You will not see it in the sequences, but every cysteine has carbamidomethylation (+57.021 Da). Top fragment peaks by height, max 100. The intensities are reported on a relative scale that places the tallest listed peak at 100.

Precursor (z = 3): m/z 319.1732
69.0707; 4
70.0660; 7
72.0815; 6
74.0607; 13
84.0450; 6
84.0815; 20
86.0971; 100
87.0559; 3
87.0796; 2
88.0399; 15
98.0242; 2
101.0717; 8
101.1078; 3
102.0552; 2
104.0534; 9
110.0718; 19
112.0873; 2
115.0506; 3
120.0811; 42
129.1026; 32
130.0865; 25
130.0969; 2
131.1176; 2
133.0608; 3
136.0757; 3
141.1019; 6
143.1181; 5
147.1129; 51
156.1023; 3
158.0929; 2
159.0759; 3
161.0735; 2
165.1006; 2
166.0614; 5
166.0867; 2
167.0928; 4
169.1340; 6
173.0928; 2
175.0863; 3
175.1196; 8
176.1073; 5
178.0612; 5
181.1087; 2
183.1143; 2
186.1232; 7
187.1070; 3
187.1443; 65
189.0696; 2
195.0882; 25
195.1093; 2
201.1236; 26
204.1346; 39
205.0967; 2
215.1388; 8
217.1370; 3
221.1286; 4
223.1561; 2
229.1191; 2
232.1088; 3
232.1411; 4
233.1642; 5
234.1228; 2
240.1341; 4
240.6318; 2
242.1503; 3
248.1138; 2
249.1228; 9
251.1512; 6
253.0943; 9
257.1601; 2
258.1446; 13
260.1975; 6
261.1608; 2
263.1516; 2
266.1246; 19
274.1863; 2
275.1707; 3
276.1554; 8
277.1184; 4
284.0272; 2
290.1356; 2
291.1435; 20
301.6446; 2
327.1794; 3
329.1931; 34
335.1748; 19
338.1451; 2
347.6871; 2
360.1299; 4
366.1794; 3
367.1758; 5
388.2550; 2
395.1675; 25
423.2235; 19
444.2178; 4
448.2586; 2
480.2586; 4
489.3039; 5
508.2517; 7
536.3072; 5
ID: GHAEILMGK, 0.99
Molecular formula: C41H70N12O12S
Monoisotopic mass: 954.4957 Da
Precursor mass error: +2.2 ppm
Cleavages seen: 7 of 8
Taxon: Caenorhabditis elegans
Order not fixed by the main ion series: G1-H2
What each peak is:
  74.0607 y(1)++
  84.0450 imm(E-H2O)
  84.0815 imm(K-NH3)
  86.0971 imm(L/I)
  101.1078 imm(K)
  102.0552 imm(E)
  104.0534 imm(M)
  110.0718 imm(H)
  129.1026 y(1)-H2O+
  130.0865 y(1)-NH3+
  147.1129 y(1)+
  167.0928 a(2)+
  186.1232 y(2)-H2O+
  187.1070 y(2)-NH3+
  195.0882 b(2)+
  204.1346 y(2)+
  248.1138 b(3)-H2O+
  266.1246 b(3)+
  335.1748 y(3)+
  338.1451 internal HAE
  367.1758 a(4)+
  395.1675 b(4)+
  448.2586 y(4)+
  480.2586 a(5)+
  508.2517 b(5)+

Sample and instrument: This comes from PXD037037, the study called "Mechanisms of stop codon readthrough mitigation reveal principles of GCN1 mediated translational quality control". Organisms in this study: Caenorhabditis elegans and Homo sapiens. Protein cleavage by trypsin. The peptide ions were fragmented by HCD; the mass spectrometer was Q Exactive HF.